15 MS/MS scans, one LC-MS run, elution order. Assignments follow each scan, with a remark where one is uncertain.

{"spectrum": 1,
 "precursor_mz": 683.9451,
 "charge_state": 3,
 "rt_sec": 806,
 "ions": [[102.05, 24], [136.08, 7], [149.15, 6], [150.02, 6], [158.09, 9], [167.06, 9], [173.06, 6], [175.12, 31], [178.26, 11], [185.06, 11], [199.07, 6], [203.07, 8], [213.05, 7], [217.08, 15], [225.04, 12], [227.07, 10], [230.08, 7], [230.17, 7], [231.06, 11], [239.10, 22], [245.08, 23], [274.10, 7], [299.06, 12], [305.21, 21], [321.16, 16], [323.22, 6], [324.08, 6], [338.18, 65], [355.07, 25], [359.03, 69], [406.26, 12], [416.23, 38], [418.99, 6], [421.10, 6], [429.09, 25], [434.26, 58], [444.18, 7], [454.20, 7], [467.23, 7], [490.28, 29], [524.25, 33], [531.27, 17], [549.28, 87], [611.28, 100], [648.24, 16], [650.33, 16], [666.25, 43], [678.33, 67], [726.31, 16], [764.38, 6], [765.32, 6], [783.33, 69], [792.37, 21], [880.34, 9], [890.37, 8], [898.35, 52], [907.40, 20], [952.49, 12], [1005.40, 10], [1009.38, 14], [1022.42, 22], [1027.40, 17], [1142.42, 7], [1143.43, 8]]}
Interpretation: (tmtpro)-EDENDDEDGDSGEYR isolated at M+1
Estimated probability: 99%
Marked peaks:
175.12: y1 +R
338.18: y2 +Y
467.23: y3 +E
524.25: y4 +G
611.28: y5 +S
726.31: y6 +D
783.33: y7 +G
898.35: y8 +D
1027.40: y9 +E
1142.42: y10 +D
434.26: b1 +(tmtpro)-E
549.28: b2 +D
678.33: b3 +E
792.37: b4 +N
907.40: b5 +D
1022.42: b6 +D
158.09: y1-NH3
321.16: y2-NH3
765.32: y7-H2O
880.34: y8-H2O
1009.38: y9-H2O
531.27: b2-H2O
890.37: b5-NH3
1005.40: b6-NH3
406.26: a1
650.33: a3
764.38: a4
173.06: int(DG)
185.06: int(DS-H2O)
203.07: int(DS)
217.08: int(DE-CO)
227.07: int(DE-H2O)
230.08: int(ND)
231.06: int(DD)
245.08: int(DE)
274.10: int(SGE)
102.05: Imm-E
136.08: Imm-Y
305.21: whole tag
1143.43: y10 13C

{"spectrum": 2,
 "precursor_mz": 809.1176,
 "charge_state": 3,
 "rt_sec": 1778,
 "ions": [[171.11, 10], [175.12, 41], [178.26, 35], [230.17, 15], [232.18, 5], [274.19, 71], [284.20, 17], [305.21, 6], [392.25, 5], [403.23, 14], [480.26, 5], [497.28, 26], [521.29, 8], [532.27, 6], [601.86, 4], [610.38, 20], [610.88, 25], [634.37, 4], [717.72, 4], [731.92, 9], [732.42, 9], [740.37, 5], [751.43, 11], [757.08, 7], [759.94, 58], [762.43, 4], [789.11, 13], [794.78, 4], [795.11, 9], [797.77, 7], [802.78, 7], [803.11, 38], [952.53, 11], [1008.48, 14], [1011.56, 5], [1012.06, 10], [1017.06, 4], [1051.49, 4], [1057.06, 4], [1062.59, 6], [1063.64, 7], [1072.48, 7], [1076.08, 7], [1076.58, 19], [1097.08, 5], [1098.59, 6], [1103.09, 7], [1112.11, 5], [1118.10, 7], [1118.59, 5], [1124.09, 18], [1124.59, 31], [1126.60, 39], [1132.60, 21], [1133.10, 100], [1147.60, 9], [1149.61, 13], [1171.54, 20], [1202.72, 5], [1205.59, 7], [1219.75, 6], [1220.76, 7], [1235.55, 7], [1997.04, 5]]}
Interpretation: (tmtpro)-SEIQAEQDRK(tmtpro)VEEVR isolated at M+1
Estimated probability: 99%
Marked peaks:
175.12: y1 +R
274.19: y2 +V
403.23: y3 +E
532.27: y4 +E
1063.64: y6 +K(tmtpro)V
1219.75: y7 +R
610.38: y7 2+
731.92: y9 2+ +QD
952.53: y13 2+
1017.06: y14 2+ +E
392.25: b1 +(tmtpro)-S
521.29: b2 +E
634.37: b3 +I
762.43: b4 +Q
1205.59: b8
1011.56: b12 2+
1076.08: b13 2+ +E
1202.72: y7-NH3
601.86: y7-NH3 2+
802.78: precursor-H2O 3+
803.11: precursor-NH3 3+
305.21: whole tag
610.88: y7 2+ 13C
732.42: y9 2+ 13C
1012.06: b12 2+ 13C
1076.58: b13 2+ 13C
1220.76: y7 13C

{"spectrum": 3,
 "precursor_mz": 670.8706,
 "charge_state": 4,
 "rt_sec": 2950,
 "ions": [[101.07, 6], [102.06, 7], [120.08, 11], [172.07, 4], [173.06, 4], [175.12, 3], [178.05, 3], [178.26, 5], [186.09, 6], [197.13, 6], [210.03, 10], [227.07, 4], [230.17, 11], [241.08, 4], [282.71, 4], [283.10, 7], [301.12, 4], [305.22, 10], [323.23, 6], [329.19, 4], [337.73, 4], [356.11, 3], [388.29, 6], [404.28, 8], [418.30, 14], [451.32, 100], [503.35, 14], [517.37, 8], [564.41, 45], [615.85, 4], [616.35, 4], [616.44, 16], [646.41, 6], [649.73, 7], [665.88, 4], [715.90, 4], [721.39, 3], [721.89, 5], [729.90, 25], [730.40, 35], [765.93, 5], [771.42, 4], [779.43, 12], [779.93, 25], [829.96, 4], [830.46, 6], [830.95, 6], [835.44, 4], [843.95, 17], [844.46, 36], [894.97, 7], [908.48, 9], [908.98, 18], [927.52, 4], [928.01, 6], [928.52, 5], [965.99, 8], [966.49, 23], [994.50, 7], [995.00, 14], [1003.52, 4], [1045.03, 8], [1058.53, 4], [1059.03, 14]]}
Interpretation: (tmtpro)-IVENGQERVEVEEDGQLK(tmtpro) isolated at M+1
Estimated probability: 98%
Marked peaks:
451.32: y1 +K(tmtpro)
564.41: y2 +L
282.71: y2 2+
418.30: b1 +(tmtpro)-I
517.37: b2 +V
646.41: b3 +E
615.85: b8 2+
729.90: b10 2+ +VE
779.43: b11 2+ +V
843.95: b12 2+ +E
908.48: b13 2+ +E
965.99: b14 2+ +D
994.50: b15 2+ +G
1058.53: b16 2+ +Q
927.52: b6-H2O
721.39: b10-NH3 2+
835.44: b12-NH3 2+
172.07: int(NG)
173.06: int(DG)
186.09: int(GQ)
283.10: int(ENG-H2O)
301.12: int(ENG)
101.07: Imm-Q
102.06: Imm-E
305.22: whole tag
616.35: b8 2+ 13C
721.89: b10-NH3 2+ 13C
730.40: b10 2+ 13C
779.93: b11 2+ 13C
844.46: b12 2+ 13C
908.98: b13 2+ 13C
928.52: b6-H2O 13C
966.49: b14 2+ 13C
995.00: b15 2+ 13C
1059.03: b16 2+ 13C

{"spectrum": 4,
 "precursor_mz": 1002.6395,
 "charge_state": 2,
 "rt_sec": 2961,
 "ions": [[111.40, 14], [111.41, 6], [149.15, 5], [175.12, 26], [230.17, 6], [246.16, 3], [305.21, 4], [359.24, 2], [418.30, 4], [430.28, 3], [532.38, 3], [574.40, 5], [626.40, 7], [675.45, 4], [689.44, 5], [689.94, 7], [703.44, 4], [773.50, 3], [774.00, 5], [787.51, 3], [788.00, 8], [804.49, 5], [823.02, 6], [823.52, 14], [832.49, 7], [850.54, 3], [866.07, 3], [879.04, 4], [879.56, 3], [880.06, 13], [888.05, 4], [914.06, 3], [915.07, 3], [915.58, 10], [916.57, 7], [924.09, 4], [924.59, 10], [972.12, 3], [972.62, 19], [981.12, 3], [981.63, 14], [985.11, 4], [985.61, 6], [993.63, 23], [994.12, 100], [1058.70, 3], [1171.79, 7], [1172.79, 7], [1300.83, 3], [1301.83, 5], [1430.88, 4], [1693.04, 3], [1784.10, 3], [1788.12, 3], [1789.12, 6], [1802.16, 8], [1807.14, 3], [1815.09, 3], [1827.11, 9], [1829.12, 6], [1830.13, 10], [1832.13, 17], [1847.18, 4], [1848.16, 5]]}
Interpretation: (tmtpro)-LREELK(tmtpro)PVALAR isolated at M+1
Estimated probability: 99%
Marked peaks:
175.12: y1 +R
246.16: y2 +A
359.24: y3 +L
430.28: y4 +A
626.40: y6 +PV
1058.70: y7 +K(tmtpro)
1171.79: y8 +L
1300.83: y9 +E
418.30: b1 +(tmtpro)-L
574.40: b2 +R
703.44: b3 +E
832.49: b4 +E
689.44: b6 2+ +LK(tmtpro)
787.51: b8 2+ +PV
823.02: b9 2+ +A
879.56: b10 2+ +L
675.45: a3
804.49: a4
993.63: precursor-NH3 2+
305.21: whole tag
689.94: b6 2+ 13C
788.00: b8 2+ 13C
823.52: b9 2+ 13C
880.06: b10 2+ 13C
994.12: precursor-NH3 2+ 13C
1172.79: y8 13C
1301.83: y9 13C

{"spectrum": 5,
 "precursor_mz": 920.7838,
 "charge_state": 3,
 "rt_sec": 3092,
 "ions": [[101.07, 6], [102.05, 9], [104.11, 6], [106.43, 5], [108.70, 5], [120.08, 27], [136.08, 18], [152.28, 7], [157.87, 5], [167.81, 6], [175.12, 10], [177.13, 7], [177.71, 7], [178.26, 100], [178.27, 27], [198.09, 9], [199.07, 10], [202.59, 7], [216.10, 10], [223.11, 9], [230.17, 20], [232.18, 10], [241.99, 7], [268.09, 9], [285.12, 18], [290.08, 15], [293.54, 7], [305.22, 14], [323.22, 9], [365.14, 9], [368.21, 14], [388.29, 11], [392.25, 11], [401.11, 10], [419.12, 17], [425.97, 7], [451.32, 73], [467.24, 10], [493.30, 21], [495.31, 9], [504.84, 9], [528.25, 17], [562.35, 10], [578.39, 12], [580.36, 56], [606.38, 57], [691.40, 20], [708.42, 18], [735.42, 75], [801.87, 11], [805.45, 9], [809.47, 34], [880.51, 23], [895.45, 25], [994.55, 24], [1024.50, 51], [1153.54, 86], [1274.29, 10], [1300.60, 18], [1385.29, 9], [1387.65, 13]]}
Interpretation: (tmtpro)-STIEC(cam)EEFSQSYNATQEK(tmtpro) isolated at M+1
Estimated probability: 99%
Marked peaks:
451.32: y1 +K(tmtpro)
580.36: y2 +E
708.42: y3 +Q
809.47: y4 +T
880.51: y5 +A
994.55: y6 +N
392.25: b1 +(tmtpro)-S
493.30: b2 +T
606.38: b3 +I
735.42: b4 +E
895.45: b5 +C(cam)
1024.50: b6 +E
1153.54: b7 +E
1300.60: b8 +F
1387.65: b9 +S
562.35: y2-H2O
691.40: y3-NH3
578.39: a3
198.09: int(SQ-H2O)
216.10: int(SQ)
290.08: int(EC(cam))
365.14: int(SYN)
401.11: int(EC(cam)E-H2O)
419.12: int(EC(cam)E)
101.07: Imm-Q
102.05: Imm-E
120.08: Imm-F
136.08: Imm-Y
305.22: whole tag

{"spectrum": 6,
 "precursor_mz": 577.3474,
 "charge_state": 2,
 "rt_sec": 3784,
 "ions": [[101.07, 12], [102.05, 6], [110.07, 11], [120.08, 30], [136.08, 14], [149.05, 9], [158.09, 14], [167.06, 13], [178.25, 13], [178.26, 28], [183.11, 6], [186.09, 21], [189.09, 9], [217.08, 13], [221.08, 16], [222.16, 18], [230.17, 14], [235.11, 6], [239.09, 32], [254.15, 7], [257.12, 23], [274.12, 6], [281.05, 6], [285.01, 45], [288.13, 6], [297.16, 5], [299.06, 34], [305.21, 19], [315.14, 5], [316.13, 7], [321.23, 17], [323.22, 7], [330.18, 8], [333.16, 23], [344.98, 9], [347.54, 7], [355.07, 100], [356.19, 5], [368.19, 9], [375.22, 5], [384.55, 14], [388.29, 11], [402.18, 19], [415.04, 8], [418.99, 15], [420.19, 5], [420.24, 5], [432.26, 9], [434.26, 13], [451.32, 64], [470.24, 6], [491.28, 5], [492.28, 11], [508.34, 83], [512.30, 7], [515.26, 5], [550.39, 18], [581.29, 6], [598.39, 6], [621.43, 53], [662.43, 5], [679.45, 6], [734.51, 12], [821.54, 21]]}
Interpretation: NAFSLLGK(tmtpro)
Estimated probability: 99%
Marked peaks:
451.32: y1 +K(tmtpro)
508.34: y2 +G
621.43: y3 +L
734.51: y4 +L
821.54: y5 +S
186.09: b2 +NA
333.16: b3 +F
420.19: b4 +S
315.14: b3-H2O
316.13: b3-NH3
402.18: b4-H2O
515.26: b5-H2O
158.09: a2
120.08: Imm-F
305.21: whole tag

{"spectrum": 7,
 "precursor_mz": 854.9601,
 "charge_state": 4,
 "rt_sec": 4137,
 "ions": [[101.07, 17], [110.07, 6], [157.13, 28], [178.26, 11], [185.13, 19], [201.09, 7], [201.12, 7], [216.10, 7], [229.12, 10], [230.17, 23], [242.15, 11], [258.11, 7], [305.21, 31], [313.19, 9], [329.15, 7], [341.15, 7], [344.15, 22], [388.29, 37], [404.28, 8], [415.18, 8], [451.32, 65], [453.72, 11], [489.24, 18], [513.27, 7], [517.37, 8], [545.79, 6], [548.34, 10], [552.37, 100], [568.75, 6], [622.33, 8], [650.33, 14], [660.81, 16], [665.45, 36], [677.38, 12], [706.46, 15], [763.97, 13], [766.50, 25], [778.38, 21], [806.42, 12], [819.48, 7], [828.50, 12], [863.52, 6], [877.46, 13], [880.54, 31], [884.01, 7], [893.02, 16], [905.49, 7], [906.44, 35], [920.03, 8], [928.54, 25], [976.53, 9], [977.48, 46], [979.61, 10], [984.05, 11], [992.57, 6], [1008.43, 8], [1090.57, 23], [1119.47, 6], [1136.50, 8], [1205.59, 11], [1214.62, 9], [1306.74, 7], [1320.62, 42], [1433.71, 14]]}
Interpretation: ALQEAHQQALDDLQAEEDK(tmtpro)VNTLTK(tmtpro)
Estimated probability: 99%
Marked peaks:
451.32: y1 +K(tmtpro)
552.37: y2 +T
665.45: y3 +L
766.50: y4 +T
880.54: y5 +N
979.61: y6 +V
706.46: y7 2+ +K(tmtpro)
763.97: y8 2+ +D
828.50: y9 2+ +E
893.02: y10 2+ +E
928.54: y11 2+ +A
992.57: y12 2+ +Q
185.13: b2 +AL
313.19: b3 +Q
513.27: b5 +EA
650.33: b6 +H
778.38: b7 +Q
906.44: b8 +Q
453.72: b8 2+
977.48: b9 +A
489.24: b9 2+
1090.57: b10 +L
545.79: b10 2+
1205.59: b11 +D
1320.62: b12 +D
660.81: b12 2+
1433.71: b13 +L
863.52: y5-NH3
819.48: y9-H2O 2+
884.01: y10-H2O 2+
920.03: y11-NH3 2+
984.05: y12-NH3 2+
157.13: a2
622.33: a6
201.09: int(EA)
201.12: int(LD-CO)
216.10: int(NT)
229.12: int(LD)
242.15: int(LQ)
258.11: int(QE)
329.15: int(QEA)
344.15: int(LDD)
415.18: int(ALDD)
548.34: int(DK(tmtpro))
677.38: int(EDK(tmtpro))
806.42: int(EEDK(tmtpro))
101.07: Imm-Q
110.07: Imm-H
305.21: whole tag

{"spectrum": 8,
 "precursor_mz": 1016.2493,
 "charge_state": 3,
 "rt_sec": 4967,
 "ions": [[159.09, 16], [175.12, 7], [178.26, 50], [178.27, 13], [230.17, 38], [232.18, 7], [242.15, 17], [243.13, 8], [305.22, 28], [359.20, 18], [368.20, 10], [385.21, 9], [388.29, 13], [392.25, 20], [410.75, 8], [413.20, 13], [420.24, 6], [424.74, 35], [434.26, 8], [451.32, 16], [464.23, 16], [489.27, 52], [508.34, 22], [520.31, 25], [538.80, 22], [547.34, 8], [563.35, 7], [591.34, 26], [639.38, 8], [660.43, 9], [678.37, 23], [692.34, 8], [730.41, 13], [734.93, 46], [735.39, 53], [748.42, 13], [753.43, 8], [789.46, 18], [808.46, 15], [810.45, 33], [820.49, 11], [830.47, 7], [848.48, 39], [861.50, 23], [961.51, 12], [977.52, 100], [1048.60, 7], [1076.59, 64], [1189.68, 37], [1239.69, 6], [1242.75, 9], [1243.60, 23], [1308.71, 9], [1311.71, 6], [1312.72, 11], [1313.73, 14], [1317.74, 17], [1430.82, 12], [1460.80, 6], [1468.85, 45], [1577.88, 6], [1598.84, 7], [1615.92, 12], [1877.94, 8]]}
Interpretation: (tmtpro)-SQASGIEVIQLFPEK(tmtpro)GNMGK(tmtpro) isolated at M+1
Estimated probability: 99%
Marked peaks:
451.32: y1 +K(tmtpro)
508.34: y2 +G
639.38: y3 +M
753.43: y4 +N
810.45: y5 +G
1242.75: y6 +K(tmtpro)
1468.85: y8 +PE
734.93: y8 2+
1615.92: y9 +F
808.46: y9 2+
392.25: b1 +(tmtpro)-S
520.31: b2 +Q
591.34: b3 +A
678.37: b4 +S
735.39: b5 +G
848.48: b6 +I
977.52: b7 +E
1076.59: b8 +V
1189.68: b9 +I
1317.74: b10 +Q
1430.82: b11 +L
1577.88: b12 +F
830.47: b6-H2O
563.35: a3
820.49: a6
1048.60: a8
242.15: int(IQ)
243.13: int(IE)
961.51: int(PEK(tmtpro)GNM)
305.22: whole tag

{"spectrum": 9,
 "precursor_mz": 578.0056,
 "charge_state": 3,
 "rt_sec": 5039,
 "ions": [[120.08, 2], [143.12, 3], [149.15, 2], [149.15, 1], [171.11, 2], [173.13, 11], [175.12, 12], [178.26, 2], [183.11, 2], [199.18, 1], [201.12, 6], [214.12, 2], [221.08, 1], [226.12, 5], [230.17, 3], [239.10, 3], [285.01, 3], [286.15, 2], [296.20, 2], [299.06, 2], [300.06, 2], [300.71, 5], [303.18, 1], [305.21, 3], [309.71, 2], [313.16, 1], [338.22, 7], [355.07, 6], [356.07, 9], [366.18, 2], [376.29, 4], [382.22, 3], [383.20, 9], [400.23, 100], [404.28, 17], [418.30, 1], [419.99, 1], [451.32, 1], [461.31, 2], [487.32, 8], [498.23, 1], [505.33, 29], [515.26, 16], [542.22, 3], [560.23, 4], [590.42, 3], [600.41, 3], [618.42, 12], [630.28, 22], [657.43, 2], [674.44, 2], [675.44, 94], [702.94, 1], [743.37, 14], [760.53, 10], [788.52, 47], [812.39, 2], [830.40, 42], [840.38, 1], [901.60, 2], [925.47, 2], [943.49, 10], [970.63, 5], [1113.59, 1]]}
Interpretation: (tmtpro)-VTIGLLSLDDPQR isolated at M+1
Estimated probability: 99%
Marked peaks:
175.12: y1 +R
303.18: y2 +Q
400.23: y3 +P
515.26: y4 +D
630.28: y5 +D
743.37: y6 +L
830.40: y7 +S
943.49: y8 +L
1113.59: y10 +GL
404.28: b1 +(tmtpro)-V
505.33: b2 +T
618.42: b3 +I
675.44: b4 +G
788.52: b5 +L
901.60: b6 +L
286.15: y2-NH3
382.22: y3-H2O
383.20: y3-NH3
498.23: y4-NH3
812.39: y7-H2O
925.47: y8-H2O
487.32: b2-H2O
600.41: b3-H2O
657.43: b4-H2O
970.63: b7-H2O
376.29: a1
590.42: a3
760.53: a5
143.12: int(IG-CO)
171.11: int(IG)
173.13: int(LS-CO)
183.11: int(LS-H2O)
201.12: int(LS)
226.12: int(PQ)
305.21: whole tag

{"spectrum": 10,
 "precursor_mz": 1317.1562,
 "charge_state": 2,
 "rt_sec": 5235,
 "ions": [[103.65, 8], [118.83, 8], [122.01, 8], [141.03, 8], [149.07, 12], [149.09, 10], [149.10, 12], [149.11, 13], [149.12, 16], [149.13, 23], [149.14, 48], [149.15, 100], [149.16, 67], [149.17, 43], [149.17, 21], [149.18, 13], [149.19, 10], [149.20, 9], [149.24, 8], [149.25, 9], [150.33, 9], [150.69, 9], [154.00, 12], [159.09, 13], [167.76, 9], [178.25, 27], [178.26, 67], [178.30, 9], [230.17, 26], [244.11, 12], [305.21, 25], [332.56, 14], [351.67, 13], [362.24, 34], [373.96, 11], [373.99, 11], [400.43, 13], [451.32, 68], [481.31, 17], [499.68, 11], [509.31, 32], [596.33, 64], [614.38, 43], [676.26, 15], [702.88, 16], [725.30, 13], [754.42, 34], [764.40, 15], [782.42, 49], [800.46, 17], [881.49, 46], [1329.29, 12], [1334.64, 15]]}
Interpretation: (tmtpro)-GFSWVGGGEDTAYSNWYK(tmtpro) isolated at M+1
Estimated probability: 90%
Marked peaks:
451.32: y1 +K(tmtpro)
614.38: y2 +Y
800.46: y3 +W
362.24: b1 +(tmtpro)-G
509.31: b2 +F
596.33: b3 +S
782.42: b4 +W
881.49: b5 +V
764.40: b4-H2O
481.31: a2
754.42: a4
159.09: Imm-W
305.21: whole tag

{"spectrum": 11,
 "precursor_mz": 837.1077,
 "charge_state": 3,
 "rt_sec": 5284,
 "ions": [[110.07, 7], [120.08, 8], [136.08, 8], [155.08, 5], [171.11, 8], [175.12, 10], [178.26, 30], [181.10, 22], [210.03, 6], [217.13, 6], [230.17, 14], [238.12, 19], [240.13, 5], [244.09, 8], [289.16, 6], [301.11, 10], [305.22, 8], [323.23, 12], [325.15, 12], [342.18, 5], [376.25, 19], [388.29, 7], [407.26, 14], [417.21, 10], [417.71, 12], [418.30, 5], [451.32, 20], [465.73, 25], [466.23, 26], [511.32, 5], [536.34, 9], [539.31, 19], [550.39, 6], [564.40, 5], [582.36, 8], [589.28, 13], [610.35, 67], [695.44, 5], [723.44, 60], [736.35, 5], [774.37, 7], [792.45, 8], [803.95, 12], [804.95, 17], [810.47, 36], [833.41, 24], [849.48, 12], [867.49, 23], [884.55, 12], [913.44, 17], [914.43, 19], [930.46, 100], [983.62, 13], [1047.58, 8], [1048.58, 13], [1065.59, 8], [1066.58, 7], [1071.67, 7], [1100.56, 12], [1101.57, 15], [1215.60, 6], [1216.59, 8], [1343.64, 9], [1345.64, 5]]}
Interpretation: (tmtpro)-AYAISGPTVQDGLPPFNWNR isolated at M+2
Estimated probability: 99%
Marked peaks:
175.12: y1 +R
289.16: y2 +N
589.28: y4 +NW
736.35: y5 +F
833.41: y6 +P
417.21: y6 2+
930.46: y7 +P
465.73: y7 2+
1100.56: y9 +GL
1215.60: y10 +D
1343.64: y11 +Q
376.25: b1 +(tmtpro)-A
539.31: b2 +Y
610.35: b3 +A
723.44: b4 +I
810.47: b5 +S
867.49: b6 +G
1065.59: b8 +PT
913.44: y7-NH3
792.45: b5-H2O
849.48: b6-H2O
1047.58: b8-H2O
511.32: a2
582.36: a3
695.44: a4
155.08: int(GP)
171.11: int(GL)
244.09: int(QD)
301.11: int(QDG)
342.18: int(PPF)
120.08: Imm-F
136.08: Imm-Y
305.22: whole tag
417.71: y6 2+ 13C
466.23: y7 2+ 13C
914.43: y7-NH3 13C
1048.58: b8-H2O 13C
1101.57: y9 13C

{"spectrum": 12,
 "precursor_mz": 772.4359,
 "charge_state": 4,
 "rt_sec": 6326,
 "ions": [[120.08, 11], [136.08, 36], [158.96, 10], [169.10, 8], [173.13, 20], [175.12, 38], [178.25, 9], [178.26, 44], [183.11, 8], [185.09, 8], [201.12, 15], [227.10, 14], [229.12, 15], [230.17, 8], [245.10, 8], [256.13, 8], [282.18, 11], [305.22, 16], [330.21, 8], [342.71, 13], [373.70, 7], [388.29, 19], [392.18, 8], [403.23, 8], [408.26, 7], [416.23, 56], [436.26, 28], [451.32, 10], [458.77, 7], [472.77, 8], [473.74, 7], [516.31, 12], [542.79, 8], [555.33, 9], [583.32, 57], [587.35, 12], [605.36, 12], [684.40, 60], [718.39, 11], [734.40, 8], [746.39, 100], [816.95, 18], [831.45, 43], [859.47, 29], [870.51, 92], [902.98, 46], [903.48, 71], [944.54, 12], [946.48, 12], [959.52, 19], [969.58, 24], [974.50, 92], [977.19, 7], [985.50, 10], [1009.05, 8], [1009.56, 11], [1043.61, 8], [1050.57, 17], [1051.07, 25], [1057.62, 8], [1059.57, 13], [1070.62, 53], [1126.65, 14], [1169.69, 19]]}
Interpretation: (tmtpro)-MFYIDPEK(tmtpro)GDIVTVVSPALLDR
Estimated probability: 99%
Marked peaks:
175.12: y1 +R
403.23: y3 +LD
516.31: y4 +L
587.35: y5 +A
684.40: y6 +P
342.71: y6 2+
870.51: y8 +VS
969.58: y9 +V
1070.62: y10 +T
1169.69: y11 +V
436.26: b1 +(tmtpro)-M
583.32: b2 +F
746.39: b3 +Y
859.47: b4 +I
974.50: b5 +D
816.95: b8 2+ +PEK(tmtpro)
902.98: b10 2+ +GD
959.52: b11 2+ +I
1009.05: b12 2+ +V
1059.57: b13 2+ +T
1050.57: b13-H2O 2+
1051.07: b13-NH3 2+
408.26: a1
555.33: a2
718.39: a3
169.10: int(PA)
173.13: int(VT-CO)
183.11: int(VT-H2O)
185.09: int(SP)
201.12: int(VT)
227.10: int(PE)
229.12: int(ID)
256.13: int(SPA)
282.18: int(PAL)
392.18: int(YID)
605.36: int(K(tmtpro)GD)
734.40: int(EK(tmtpro)GD)
831.45: int(PEK(tmtpro)GD)
944.54: int(PEK(tmtpro)GDI)
120.08: Imm-F
136.08: Imm-Y
305.22: whole tag
903.48: b10 2+ 13C
1009.56: b12 2+ 13C

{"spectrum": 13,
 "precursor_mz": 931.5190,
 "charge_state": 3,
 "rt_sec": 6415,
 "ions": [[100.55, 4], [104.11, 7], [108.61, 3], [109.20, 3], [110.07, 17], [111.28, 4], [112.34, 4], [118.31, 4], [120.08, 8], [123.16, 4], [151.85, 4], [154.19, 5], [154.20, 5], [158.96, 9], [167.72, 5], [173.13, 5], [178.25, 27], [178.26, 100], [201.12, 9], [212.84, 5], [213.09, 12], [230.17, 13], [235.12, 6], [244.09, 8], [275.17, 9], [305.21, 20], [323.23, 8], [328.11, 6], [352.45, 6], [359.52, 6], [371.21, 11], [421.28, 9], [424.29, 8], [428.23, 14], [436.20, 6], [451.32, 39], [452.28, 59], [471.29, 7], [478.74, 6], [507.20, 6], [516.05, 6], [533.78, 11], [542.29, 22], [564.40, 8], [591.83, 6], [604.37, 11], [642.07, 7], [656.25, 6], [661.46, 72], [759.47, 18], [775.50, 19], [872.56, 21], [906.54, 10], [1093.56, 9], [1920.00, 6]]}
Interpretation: (tmtpro)-FPPLISINENDP(ox)DLMNPIK(tmtpro) isolated at M+1
Estimated probability: 50%
Other possibilities: (tmtpro)-FPPLISINENDPDLM(ox)NPIK(tmtpro) isolated at M+1, probability 35%
The fragments leave the site open.
Marked peaks (top candidate):
451.32: y1 +K(tmtpro)
564.40: y2 +I
661.46: y3 +P
775.50: y4 +N
906.54: y5 +M
452.28: b1 +(tmtpro)-F
759.47: b4 +PPL
872.56: b5 +I
424.29: a1
421.28: int(PPLI)
120.08: Imm-F
305.21: whole tag

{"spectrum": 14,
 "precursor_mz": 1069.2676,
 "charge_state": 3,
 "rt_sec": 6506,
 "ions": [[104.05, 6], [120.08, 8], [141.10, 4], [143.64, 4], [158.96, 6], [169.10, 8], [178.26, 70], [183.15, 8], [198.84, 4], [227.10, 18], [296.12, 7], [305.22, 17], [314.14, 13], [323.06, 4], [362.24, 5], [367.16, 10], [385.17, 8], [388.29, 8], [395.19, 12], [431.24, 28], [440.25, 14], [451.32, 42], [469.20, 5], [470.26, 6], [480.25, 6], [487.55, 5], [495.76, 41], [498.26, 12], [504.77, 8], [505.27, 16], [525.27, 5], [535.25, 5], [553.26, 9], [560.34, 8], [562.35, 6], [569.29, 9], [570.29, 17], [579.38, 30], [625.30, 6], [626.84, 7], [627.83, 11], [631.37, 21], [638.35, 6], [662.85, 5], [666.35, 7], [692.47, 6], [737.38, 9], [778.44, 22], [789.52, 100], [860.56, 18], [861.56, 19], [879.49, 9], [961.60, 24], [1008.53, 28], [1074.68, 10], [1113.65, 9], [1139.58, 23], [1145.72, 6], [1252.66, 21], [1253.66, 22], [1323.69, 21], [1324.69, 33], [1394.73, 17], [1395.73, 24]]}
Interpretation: (tmtpro)-GPTAFTEMLAAPAPESALAITAPIQK(tmtpro) isolated at M+1
Estimated probability: 99%
Marked peaks:
451.32: y1 +K(tmtpro)
579.38: y2 +Q
692.47: y3 +I
789.52: y4 +P
860.56: y5 +A
961.60: y6 +T
1074.68: y7 +I
1145.72: y8 +A
362.24: b1 +(tmtpro)-G
560.34: b3 +PT
631.37: b4 +A
778.44: b5 +F
879.49: b6 +T
1008.53: b7 +E
1139.58: b8 +M
1252.66: b9 +L
1323.69: b10 +A
1394.73: b11 +A
562.35: y2-NH3
141.10: int(AP-CO)
169.10: int(AP)
227.10: int(PE)
296.12: int(PES-H2O)
314.14: int(PES)
385.17: int(APES)
395.19: int(PAPE)
498.26: int(PESAL)
553.26: int(PAPESA)
569.29: int(PESALA)
104.05: Imm-M
120.08: Imm-F
305.22: whole tag
570.29: int(PESALA) 13C
861.56: y5 13C
1253.66: b9 13C
1324.69: b10 13C
1395.73: b11 13C

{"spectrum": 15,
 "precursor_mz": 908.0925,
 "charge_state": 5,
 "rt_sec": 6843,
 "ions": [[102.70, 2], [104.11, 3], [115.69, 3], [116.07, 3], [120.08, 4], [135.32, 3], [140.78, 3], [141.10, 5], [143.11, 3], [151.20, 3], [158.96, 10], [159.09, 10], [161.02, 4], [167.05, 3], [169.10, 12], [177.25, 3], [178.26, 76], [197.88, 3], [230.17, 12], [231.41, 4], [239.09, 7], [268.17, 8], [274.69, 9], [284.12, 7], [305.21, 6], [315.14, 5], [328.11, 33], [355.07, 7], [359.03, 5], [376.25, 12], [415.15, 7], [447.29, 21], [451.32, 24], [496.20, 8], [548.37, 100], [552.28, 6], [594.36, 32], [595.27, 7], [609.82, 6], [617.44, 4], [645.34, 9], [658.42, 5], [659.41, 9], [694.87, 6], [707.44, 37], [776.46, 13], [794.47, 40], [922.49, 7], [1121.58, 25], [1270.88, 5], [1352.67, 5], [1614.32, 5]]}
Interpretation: (tmtpro)-AAFLSPDDPAVWAGLMAAC(cam)HADDK(tmtpro)LALLNNTQPK(tmtpro) isolated at M+2
Estimated probability: 55%
Marked peaks:
451.32: y1 +K(tmtpro)
548.37: y2 +P
274.69: y2 2+
376.25: b1 +(tmtpro)-A
447.29: b2 +A
594.36: b3 +F
707.44: b4 +L
794.47: b5 +S
1121.58: b8 +PDD
658.42: y3-H2O
659.41: y3-NH3
776.46: b5-H2O
141.10: int(PA-CO)
169.10: int(PA)
268.17: int(PAV)
284.12: int(DPA)
315.14: int(WAG)
328.11: int(PDD)
415.15: int(SPDD)
496.20: int(PDDPA)
595.27: int(PDDPAV)
120.08: Imm-F
159.09: Imm-W
305.21: whole tag

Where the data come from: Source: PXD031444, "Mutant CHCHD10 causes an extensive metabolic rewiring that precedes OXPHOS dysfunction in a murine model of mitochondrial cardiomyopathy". Sample organism: Mus musculus. Experimental condition: material: heart. Proteins were subjected to digestion with trypsin. Precursors were fragmented using HCD; instrument: Orbitrap Fusion Lumos.